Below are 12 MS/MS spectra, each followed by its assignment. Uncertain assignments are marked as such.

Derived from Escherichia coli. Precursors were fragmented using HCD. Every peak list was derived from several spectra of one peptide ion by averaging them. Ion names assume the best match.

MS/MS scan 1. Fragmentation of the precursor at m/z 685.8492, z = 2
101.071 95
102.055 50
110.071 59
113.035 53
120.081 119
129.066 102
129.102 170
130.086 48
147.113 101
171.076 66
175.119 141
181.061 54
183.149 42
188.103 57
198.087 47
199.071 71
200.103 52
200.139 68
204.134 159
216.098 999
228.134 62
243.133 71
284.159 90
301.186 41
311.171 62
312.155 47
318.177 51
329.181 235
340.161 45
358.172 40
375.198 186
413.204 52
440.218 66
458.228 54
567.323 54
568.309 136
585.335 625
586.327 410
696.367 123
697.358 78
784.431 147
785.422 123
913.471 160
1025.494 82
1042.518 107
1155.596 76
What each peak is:
m/z 147.11: y1
m/z 204.13: y2
m/z 318.18: y3
m/z 375.20: y4
m/z 585.34: y6
m/z 784.43: y8
m/z 913.47: y9
m/z 1042.52: y10
m/z 1155.60: y11
m/z 216.10: b2
m/z 329.18: b3
m/z 458.23: b4
m/z 129.10: y1-H2O
m/z 130.09: y1-NH3
m/z 358.17: y4-NH3
m/z 568.31: y6-NH3
m/z 696.37: y7-NH3
m/z 1025.49: y10-NH3
m/z 198.09: b2-H2O
m/z 199.07: b2-NH3
m/z 311.17: b3-H2O
m/z 312.16: b3-NH3
m/z 440.22: b4-H2O
m/z 188.10: a2
m/z 301.19: a3
m/z 200.10: int AQ
m/z 200.14: int NL-CO
m/z 228.13: int NL
m/z 243.13: int LQ(deam)
m/z 101.07: Imm-Q
m/z 102.06: Imm-E
m/z 785.42: y8 isotope
Best match: TNLQ(deam)EAQPLGNGK
Reliability: fairly confident, 95%
Calculated mass: 1369.6838 Da
Organism: Escherichia coli

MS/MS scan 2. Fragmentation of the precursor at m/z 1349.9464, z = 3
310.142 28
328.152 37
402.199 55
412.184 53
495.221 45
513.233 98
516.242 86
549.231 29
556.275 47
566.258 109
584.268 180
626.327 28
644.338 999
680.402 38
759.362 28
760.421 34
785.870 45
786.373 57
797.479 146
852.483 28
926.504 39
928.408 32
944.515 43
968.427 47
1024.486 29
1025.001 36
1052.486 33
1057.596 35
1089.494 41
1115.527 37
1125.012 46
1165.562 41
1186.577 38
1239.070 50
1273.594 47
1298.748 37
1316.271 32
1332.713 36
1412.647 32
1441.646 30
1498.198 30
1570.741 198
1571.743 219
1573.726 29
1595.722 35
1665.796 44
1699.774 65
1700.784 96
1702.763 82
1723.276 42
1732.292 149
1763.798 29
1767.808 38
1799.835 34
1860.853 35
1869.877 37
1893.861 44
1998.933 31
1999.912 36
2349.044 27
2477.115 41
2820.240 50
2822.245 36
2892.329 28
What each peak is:
m/z 644.34: y5
m/z 759.36: y6
m/z 1115.53: y9
m/z 1186.58: y10
m/z 1273.59: y11
m/z 1860.85: y33++
m/z 1316.27: y35+++
m/z 328.15: b3
m/z 513.23: b5
m/z 584.27: b6
m/z 1052.49: b10
m/z 1165.56: b11
m/z 1595.72: b29++
m/z 1702.76: b31++
m/z 626.33: y5-H2O
m/z 1441.65: y13-H2O
m/z 1767.81: y16-NH3
m/z 310.14: b3-H2O
m/z 495.22: b5-H2O
m/z 566.26: b6-H2O
m/z 1999.91: b18-CH4SO
m/z 556.28: a6
m/z 1024.49: a10
m/z 412.18: int PEGQ
Best match: TPEGQAPEEIIM(ox)DQHEEIEAVEPDASAEQVDPRDEK
Reliability: fairly confident, 90%
Calculated mass: 4046.8175 Da

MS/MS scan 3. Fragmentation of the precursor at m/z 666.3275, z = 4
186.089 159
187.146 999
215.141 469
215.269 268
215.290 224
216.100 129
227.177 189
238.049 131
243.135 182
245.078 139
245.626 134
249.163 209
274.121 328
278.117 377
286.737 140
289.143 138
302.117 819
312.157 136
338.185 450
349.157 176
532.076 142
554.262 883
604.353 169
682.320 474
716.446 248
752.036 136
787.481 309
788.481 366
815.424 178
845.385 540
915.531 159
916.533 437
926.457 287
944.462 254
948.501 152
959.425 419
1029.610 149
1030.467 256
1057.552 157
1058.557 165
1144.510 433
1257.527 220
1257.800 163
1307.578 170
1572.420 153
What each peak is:
m/z 338.19: y2
m/z 554.26: y4
m/z 682.32: y5
m/z 845.39: y6
m/z 959.43: y7
m/z 1030.47: y8
m/z 215.14: b2
m/z 815.42: b8
m/z 944.46: b9
m/z 1057.55: b10
m/z 926.46: b9-H2O
m/z 187.15: a2
m/z 186.09: int AN
m/z 216.10: int QS
m/z 227.18: int LL
m/z 243.14: int EL
m/z 245.08: int DE
m/z 278.12: int NY
m/z 349.16: int ANY
m/z 1058.56: b10 isotope
Best match: TLATELADELLAIYN(deam)ANYQSEYR
Reliability: fairly confident, 90%
Calculated mass: 2661.2810 Da
Organism: Escherichia coli

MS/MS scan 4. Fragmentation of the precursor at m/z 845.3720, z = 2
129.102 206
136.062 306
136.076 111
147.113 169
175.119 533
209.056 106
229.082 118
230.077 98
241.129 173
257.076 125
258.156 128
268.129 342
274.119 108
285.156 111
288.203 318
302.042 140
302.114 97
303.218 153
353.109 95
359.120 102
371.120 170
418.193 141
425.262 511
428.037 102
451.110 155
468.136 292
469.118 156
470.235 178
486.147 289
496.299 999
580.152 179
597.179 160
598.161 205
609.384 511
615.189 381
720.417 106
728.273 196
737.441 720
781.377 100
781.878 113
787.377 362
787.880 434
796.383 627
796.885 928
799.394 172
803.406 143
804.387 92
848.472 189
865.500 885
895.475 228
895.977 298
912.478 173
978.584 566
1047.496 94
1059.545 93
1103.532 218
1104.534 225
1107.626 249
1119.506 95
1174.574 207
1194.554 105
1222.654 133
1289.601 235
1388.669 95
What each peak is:
m/z 147.11: y1
m/z 258.16: b2
m/z 470.24: b4
m/z 799.39: b7
m/z 912.48: b8
m/z 1059.55: b9
m/z 1174.57: b10
m/z 1289.60: b11
m/z 129.10: y1-H2O
m/z 418.19: y4-H3PO4
m/z 241.13: b2-NH3
m/z 781.38: b7-H2O
m/z 796.38: precursor-H3PO4++
m/z 796.89: precursor-H3PO4++ isotope
Best match: TRPDLSEIFDDSS(ph)K
Reliability: leaning, 75%
Other possibilities: TRPDLSEIFDDS(ph)SK (doubtful, 20%)
Too few site-determining ions to place the modification firmly.
Organism: Escherichia coli

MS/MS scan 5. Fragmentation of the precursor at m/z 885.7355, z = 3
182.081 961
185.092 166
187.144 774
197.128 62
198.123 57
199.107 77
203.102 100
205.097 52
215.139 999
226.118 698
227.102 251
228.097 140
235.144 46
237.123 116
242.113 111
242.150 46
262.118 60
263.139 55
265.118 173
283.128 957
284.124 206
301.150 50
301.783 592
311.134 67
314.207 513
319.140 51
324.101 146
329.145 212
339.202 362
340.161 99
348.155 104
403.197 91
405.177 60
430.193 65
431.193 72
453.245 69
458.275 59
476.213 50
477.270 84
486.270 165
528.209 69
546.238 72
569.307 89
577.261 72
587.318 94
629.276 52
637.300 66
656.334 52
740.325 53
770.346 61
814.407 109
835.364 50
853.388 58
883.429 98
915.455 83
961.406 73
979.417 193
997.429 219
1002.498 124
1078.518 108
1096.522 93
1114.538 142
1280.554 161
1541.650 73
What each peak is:
m/z 182.08: y1
m/z 283.13: y2
m/z 629.28: y6
m/z 1114.54: y10
m/z 215.14: b2
m/z 314.21: b3
m/z 477.27: b4
m/z 637.30: b5
m/z 997.43: b9
m/z 1280.55: b12
m/z 1541.65: b14
m/z 265.12: y2-H2O
m/z 1096.52: y10-H2O
m/z 197.13: b2-H2O
m/z 835.36: b7-H2O
m/z 979.42: b9-H2O
m/z 187.14: a2
m/z 185.09: int SP
m/z 198.12: int PQ-CO
m/z 199.11: int PE-CO
m/z 203.10: int TT
m/z 205.10: int GF
m/z 226.12: int PQ
m/z 227.10: int PE
m/z 235.14: int VY-CO
m/z 242.11: int GSP
m/z 242.15: int QL
m/z 262.12: int FN
m/z 263.14: int VY
m/z 284.12: int PEG
m/z 319.14: int GFN
m/z 324.10: int YC(cam)
m/z 339.20: int PQL
m/z 340.16: int NPQ
m/z 431.19: int PEGF
m/z 453.25: int NPQL
m/z 486.27: int PQLF
m/z 587.32: int PQLFT
Best match: TLVYC(cam)SEGSPEGFNPQLFTSGTTY
Reliability: confident, 99%
Calculated mass: 2654.1846 Da
Organism: Escherichia coli

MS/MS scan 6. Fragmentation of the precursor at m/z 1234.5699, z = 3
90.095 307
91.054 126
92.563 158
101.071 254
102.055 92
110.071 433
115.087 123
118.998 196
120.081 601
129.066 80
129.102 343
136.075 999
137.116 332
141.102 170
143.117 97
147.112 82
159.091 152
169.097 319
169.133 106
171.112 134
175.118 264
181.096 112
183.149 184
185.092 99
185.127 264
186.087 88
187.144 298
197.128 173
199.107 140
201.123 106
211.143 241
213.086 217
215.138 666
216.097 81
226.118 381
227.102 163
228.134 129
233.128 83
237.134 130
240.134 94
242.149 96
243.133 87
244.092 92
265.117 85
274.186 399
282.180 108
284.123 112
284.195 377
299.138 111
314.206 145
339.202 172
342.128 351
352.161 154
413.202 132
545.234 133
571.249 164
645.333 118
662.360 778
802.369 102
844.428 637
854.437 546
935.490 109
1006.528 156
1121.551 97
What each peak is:
m/z 175.12: y1
m/z 662.36: y5
m/z 935.49: y8
m/z 1006.53: y9
m/z 1121.55: y10
m/z 215.14: b2
m/z 314.21: b3
m/z 645.33: y5-NH3
m/z 197.13: b2-H2O
m/z 187.14: a2
m/z 284.12: int PEG
m/z 339.20: int PQL
m/z 101.07: Imm-Q
m/z 102.06: Imm-E
m/z 120.08: Imm-F
m/z 136.08: Imm-Y
Best match: TLVYCSEGSPEGFN(deam)PQLFTSGTTYDASSVPLYNR
Reliability: tentative, 60%

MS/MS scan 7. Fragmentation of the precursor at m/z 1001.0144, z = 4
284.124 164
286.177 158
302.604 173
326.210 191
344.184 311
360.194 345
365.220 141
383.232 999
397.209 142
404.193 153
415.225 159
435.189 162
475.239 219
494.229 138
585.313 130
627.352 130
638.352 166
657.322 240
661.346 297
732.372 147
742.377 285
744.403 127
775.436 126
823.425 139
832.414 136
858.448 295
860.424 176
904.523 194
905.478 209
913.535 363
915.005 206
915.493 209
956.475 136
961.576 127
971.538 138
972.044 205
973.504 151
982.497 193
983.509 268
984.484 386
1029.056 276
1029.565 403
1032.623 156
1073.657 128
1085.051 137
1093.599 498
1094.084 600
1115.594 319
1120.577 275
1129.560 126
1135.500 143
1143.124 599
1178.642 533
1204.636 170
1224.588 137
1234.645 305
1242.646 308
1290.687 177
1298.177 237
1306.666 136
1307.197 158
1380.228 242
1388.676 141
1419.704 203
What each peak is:
m/z 904.52: y9
m/z 744.40: y14++
m/z 858.45: y16++
m/z 915.01: y17++
m/z 971.54: y18++
m/z 1029.06: y19++
m/z 1093.60: y20++
m/z 1143.12: y21++
m/z 1178.64: y22++
m/z 1306.67: y24++
m/z 1380.23: y25++
m/z 1115.59: y30+++
m/z 286.18: b3
m/z 415.23: b4
m/z 657.32: b6
m/z 982.50: b9
m/z 1129.56: b10
m/z 1242.65: b11
m/z 1085.05: y20-NH3++
m/z 1298.18: y24-NH3++
m/z 397.21: b4-H2O
m/z 1224.59: b11-H2O
m/z 404.19: int FQQ
m/z 475.24: int FQQA
m/z 915.49: y17++ isotope
m/z 972.04: y18++ isotope
m/z 1029.57: y19++ isotope
m/z 1094.08: y20++ isotope
Best match: TALENQPN(deam)LM(ox)IFQQAVEDLIVENDRVVGAVTQMGLK
Reliability: fairly confident, 85%
Calculated mass: 4000.0286 Da
Organism: Escherichia coli

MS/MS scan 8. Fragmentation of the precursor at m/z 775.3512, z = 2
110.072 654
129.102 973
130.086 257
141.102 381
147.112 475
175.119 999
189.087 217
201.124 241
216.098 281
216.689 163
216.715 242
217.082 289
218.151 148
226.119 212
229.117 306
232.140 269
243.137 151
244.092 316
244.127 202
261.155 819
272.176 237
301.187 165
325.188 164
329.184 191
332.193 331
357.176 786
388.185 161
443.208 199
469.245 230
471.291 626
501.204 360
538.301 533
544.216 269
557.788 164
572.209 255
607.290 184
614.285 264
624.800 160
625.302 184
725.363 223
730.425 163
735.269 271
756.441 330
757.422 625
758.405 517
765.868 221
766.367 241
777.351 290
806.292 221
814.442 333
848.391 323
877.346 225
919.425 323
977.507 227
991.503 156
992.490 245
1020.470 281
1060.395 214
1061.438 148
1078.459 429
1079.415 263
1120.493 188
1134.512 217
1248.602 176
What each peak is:
m/z 147.11: y1
m/z 261.16: y2
m/z 471.29: y4
m/z 189.09: b2
m/z 572.21: b5
m/z 735.27: b6
m/z 877.35: b8
m/z 1079.42: b10
m/z 129.10: y1-H2O
m/z 130.09: y1-NH3
m/z 244.13: y2-NH3
m/z 607.29: y11-NH3++
m/z 544.22: a5
m/z 325.19: int PLN
m/z 443.21: int HYAA
m/z 110.07: Imm-H
Best match: STMDHYAASN(deam)PLNK
Reliability: confident, 99%
Calculated mass: 1548.6879 Da
Organism: Escherichia coli

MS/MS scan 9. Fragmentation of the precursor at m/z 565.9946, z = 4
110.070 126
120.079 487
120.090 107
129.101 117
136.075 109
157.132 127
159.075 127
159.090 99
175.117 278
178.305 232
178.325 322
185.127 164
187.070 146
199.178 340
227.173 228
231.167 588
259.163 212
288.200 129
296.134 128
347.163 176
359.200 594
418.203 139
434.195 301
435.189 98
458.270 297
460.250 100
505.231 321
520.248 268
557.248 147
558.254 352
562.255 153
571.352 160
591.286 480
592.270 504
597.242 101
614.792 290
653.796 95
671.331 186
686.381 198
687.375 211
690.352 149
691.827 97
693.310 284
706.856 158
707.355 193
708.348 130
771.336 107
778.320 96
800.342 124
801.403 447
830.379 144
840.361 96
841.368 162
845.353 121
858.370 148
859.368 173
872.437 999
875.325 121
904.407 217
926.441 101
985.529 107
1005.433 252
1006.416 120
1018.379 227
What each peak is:
m/z 175.12: y1
m/z 418.20: y3
m/z 505.23: y4
m/z 592.27: y5
m/z 693.31: y6
m/z 347.16: y6++
m/z 159.08: b2
m/z 296.13: b3
m/z 597.24: b5
m/z 875.33: b7
m/z 557.25: b14+++
m/z 110.07: Imm-H
m/z 120.08: Imm-F
m/z 136.08: Imm-Y
m/z 159.09: Imm-W
Best match: TGHWDN(deam)YKDAMFTTSSENR
Reliability: confident, 99%
Calculated mass: 2259.9491 Da
Organism: Escherichia coli

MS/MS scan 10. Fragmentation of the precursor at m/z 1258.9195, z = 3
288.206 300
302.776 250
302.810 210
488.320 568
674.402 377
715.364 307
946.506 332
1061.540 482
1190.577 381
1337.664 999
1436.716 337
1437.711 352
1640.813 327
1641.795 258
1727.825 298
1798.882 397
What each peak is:
m/z 288.21: y2
m/z 488.32: y4
m/z 674.40: y5
m/z 946.51: y8
m/z 1061.54: y9
m/z 1190.58: y10
m/z 1337.66: y11
m/z 1436.72: y12
m/z 1640.81: y14
m/z 1727.83: y15
m/z 1798.88: y16
m/z 715.36: b8
m/z 1437.71: y12 isotope
m/z 1641.80: y14 isotope
Best match: TGGLADTVSDC(cam)SLEN(deam)LADGVASGFVFEDSNAWSLLR
Reliability: fairly confident, 90%
Calculated mass: 3773.7367 Da
Organism: Escherichia coli

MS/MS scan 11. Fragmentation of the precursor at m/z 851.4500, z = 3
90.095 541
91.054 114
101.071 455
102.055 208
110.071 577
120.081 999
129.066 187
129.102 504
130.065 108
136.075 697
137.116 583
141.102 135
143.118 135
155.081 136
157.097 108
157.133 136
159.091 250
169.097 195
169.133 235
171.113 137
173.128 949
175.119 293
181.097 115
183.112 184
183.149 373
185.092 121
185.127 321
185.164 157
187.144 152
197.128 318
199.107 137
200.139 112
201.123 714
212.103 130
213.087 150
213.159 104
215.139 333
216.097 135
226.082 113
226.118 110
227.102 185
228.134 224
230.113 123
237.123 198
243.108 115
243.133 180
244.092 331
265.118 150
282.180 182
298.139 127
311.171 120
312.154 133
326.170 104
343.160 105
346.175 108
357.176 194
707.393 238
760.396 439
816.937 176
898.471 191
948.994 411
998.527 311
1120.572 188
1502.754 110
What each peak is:
m/z 175.12: y1
m/z 707.39: y5
m/z 760.40: y13++
m/z 816.94: y14++
m/z 898.47: y15++
m/z 948.99: y16++
m/z 998.53: y17++
m/z 201.12: b2
m/z 1502.75: y13-NH3
m/z 183.11: b2-H2O
m/z 173.13: a2
m/z 282.18: int PIA
m/z 343.16: int N(deam)QV
m/z 357.18: int IN(deam)Q
m/z 101.07: Imm-Q
m/z 102.06: Imm-E
m/z 136.08: Imm-Y
Best match: TVIN(deam)QVTYLPIASEVTDVNRYR
Reliability: fairly confident, 90%
Calculated mass: 2551.3282 Da
Organism: Escherichia coli

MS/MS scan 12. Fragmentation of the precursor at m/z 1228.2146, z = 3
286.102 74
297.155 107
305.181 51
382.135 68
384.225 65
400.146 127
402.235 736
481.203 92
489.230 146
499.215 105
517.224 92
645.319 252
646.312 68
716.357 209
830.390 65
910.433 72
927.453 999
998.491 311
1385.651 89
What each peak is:
m/z 305.18: y3
m/z 402.24: y4
m/z 645.32: y7
m/z 716.36: y8
m/z 927.45: y10
m/z 998.49: y11
m/z 1385.65: y14
m/z 517.22: b6
m/z 384.23: y4-H2O
m/z 910.43: y10-NH3
m/z 286.10: b3-H2O
m/z 400.15: b5-H2O
m/z 499.22: b6-H2O
m/z 489.23: a6
m/z 646.31: y7 isotope
Best match: SSEGGVFNN(deam)AAQVWN(deam)HTFYWNC(cam)LAPNAGGEPTGK
Reliability: doubtful, 25%
Other possibilities: SSEGGVFN(deam)N(deam)AAQVWNHTFYWNC(cam)LAPNAGGEPTGK (doubtful, 25%); SSEGGVFN(deam)NAAQVWN(deam)HTFYWNC(cam)LAPNAGGEPTGK (doubtful, 25%); SSEGGVFNNAAQVWN(deam)HTFYWN(deam)C(cam)LAPNAGGEPTGK (doubtful, 5%)
Too few site-determining ions to place the modification firmly.